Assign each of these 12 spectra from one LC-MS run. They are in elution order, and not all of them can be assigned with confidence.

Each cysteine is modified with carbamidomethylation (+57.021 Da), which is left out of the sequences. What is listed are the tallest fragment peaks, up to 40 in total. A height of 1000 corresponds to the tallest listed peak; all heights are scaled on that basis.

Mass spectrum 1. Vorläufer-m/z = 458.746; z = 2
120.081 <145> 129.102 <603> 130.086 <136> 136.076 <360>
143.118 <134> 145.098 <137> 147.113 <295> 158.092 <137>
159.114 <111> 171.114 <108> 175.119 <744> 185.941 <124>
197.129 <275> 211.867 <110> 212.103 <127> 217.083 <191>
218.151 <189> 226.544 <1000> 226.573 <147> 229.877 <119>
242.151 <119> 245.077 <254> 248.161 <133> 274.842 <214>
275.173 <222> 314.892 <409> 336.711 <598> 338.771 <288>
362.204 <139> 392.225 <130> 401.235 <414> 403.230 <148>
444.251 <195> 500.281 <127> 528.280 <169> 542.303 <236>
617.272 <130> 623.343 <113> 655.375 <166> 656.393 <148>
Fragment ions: no ion series assigned
Candidate: unidentified

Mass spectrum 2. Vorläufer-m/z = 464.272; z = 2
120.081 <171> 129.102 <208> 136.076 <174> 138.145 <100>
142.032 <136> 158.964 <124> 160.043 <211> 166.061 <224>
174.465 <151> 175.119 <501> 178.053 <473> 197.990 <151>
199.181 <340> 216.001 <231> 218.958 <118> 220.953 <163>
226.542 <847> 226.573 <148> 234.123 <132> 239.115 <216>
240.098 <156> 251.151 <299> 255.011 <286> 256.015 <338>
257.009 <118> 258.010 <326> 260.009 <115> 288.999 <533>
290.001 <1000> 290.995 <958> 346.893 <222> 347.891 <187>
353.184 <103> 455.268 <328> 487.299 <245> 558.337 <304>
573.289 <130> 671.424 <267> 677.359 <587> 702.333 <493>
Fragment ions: y1 +R (175.12), y4 +AIQ (487.30), y5 +A (558.34), y6 +L (671.42), b2-H2O (239.12), b2-NH3 (240.10), b3-NH3 (353.18), precursor-H2O 2+ (455.27)
Candidate: QQLAAIQR, 0.90
Mods: none

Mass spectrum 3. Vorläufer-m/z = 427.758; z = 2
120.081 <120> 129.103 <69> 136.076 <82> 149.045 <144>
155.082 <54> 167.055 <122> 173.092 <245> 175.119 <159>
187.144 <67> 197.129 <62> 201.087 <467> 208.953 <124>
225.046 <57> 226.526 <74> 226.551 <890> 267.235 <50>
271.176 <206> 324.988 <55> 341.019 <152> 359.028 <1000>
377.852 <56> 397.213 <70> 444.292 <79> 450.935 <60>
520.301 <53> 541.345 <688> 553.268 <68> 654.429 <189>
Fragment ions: y1 +R (175.12), y4 +GLV (444.29), y5 +P (541.35), y5 2+ (271.18), y6 +L (654.43), b2 +AE (201.09), a2 (173.09)
Candidate: AELPGLVR, 0.80

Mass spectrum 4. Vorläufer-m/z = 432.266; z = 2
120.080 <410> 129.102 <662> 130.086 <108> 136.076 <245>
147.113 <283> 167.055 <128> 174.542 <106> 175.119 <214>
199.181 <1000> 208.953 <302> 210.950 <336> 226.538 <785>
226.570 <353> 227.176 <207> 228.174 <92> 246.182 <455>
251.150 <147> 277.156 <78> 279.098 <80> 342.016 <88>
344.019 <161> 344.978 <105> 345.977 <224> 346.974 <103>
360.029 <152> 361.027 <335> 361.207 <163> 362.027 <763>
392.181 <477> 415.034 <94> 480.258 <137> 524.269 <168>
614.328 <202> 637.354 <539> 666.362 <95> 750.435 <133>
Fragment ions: y1 +K (147.11), y2 +V (246.18), y3 +D (361.21), y4 +Y (524.27), y5 +L (637.35), y6 +I (750.44), b2 +II (227.18), y1-H2O (129.10), y1-NH3 (130.09), a2 (199.18), int(LYD) (392.18), imm. Y (136.08)
Candidate: IILYDVK, 0.98
Mods: none

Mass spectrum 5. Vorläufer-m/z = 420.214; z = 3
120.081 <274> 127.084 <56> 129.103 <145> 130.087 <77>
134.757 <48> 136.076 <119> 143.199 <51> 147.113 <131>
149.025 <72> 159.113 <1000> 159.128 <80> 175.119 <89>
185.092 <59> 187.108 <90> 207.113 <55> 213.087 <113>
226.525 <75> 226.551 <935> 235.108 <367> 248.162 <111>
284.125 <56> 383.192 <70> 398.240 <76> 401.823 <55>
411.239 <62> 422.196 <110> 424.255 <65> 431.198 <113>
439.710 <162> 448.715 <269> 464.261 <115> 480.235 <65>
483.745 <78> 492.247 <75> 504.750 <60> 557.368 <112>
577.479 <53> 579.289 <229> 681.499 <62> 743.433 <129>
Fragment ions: no ion series assigned
Candidate: no reliable match

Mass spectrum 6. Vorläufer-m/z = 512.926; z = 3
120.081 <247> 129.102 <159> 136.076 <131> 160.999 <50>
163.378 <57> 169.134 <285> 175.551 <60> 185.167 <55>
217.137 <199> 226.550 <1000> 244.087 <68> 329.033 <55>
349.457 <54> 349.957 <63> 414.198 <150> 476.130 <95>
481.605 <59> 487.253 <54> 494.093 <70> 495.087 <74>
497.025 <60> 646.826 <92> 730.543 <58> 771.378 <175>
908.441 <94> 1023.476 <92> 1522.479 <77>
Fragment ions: y6 (771.38), y7 +H (908.44), y8 +D (1023.48), y11 2+ +GVL (646.83), a2 (217.14), imm. F (120.08), imm. Y (136.08)
Candidate: LMGVLDHSYQFAR, 0.90
Mods: none

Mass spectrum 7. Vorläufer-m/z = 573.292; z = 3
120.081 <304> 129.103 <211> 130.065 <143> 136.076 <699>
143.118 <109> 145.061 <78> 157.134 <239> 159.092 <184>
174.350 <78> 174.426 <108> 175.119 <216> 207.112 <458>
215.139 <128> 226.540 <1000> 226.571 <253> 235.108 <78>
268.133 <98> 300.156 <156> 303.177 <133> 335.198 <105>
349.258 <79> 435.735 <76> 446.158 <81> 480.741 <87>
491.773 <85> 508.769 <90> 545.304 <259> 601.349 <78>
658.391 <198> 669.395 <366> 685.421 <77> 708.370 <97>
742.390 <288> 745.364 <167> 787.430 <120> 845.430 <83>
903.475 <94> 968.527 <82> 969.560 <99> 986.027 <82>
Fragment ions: y1 +R (175.12), y2 +Q (303.18), y4 +LE (545.30), y5 +L (658.39), y6 +E (787.43), y11 2+ (742.39), b2 +SF (235.11), b6 (745.36), a2 (207.11), imm. F (120.08), imm. W (159.09)
Candidate: SFERPQWELLEQR, 0.95
Mods: none

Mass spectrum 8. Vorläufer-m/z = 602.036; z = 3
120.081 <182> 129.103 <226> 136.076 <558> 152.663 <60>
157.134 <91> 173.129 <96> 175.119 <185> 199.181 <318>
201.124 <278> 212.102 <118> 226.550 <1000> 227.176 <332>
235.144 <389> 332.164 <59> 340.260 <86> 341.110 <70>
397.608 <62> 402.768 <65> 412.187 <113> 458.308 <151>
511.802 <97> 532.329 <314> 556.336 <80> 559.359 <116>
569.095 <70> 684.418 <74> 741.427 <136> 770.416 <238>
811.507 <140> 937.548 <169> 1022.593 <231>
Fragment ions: y8 (811.51), y10 +PN (1022.59), y10 2+ (511.80), b2 +II (227.18), b3 +L (340.26), y1-H2O (129.10), a2 (199.18)
Candidate: IILLSLEPNPGAKPTLK, 0.90
Mods: none
Probable second peptide in the scan: RTGQIVDVPVGPELLGR, charge 3, m/z 602.68; its peaks: y1 (175.12), y4 (458.31), y7 (741.43), b7 (770.42), y9 (937.55)

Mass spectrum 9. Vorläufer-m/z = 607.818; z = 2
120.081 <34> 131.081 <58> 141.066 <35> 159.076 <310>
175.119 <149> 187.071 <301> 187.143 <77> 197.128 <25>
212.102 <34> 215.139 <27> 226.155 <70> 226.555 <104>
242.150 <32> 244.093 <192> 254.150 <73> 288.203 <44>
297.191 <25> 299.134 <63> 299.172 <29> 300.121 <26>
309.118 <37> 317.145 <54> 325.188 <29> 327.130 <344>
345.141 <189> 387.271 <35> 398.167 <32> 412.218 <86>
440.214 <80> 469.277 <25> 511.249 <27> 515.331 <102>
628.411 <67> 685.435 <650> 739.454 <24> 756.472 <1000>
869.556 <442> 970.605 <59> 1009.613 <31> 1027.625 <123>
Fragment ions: no ion series assigned
Candidate: no peptide assigned
Seems to contain ions of: DAGTIAGLQVLR, charge 2, m/z 607.35; its peaks: y1 (175.12), b2 (187.07), b3 (244.09), y2 (288.20), b4 (345.14), y3 (387.27), y4 (515.33), y5 (628.41), y6 (685.44), y7 (756.47), y8 (869.56), y9 (970.61), y10 (1027.63)

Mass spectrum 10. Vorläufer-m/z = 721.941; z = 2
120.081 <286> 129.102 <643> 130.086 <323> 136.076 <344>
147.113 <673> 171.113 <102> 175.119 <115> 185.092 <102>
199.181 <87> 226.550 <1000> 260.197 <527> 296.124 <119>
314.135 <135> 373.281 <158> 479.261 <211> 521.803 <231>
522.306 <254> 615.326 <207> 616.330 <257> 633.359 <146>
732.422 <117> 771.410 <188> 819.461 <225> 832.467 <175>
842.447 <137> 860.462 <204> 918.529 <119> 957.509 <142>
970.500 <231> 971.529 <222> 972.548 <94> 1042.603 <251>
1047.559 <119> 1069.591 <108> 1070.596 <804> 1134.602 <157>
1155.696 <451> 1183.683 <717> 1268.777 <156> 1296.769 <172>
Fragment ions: no ion series assigned
Candidate: no reliable match

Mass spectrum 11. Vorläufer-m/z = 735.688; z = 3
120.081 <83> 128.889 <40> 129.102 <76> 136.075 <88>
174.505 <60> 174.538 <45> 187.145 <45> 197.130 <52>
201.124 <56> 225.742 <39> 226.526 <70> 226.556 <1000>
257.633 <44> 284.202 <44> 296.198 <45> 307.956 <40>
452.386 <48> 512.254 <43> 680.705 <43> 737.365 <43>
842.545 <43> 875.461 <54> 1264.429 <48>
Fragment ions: no ion series assigned
Candidate: unknown

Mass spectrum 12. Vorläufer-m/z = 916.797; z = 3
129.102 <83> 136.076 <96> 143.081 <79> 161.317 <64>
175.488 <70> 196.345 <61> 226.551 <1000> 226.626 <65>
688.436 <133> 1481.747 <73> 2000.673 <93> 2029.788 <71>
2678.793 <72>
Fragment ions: y6 (688.44), y13 (1481.75), b2 +AA (143.08), imm. Y (136.08)
Candidate: AAEELLDYAYKNYSTDNVTVLVTR, 0.60

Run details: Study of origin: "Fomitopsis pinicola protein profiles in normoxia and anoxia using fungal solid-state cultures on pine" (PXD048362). Sample origin: Fomitopsis pinicola. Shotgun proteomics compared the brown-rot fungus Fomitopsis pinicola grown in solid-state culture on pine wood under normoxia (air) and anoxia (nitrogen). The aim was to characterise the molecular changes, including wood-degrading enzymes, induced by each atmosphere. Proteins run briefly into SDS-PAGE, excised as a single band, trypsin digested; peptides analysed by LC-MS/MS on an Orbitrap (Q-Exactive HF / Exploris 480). Digestion protease: trypsin. Mass spectrometer: Orbitrap Exploris 480.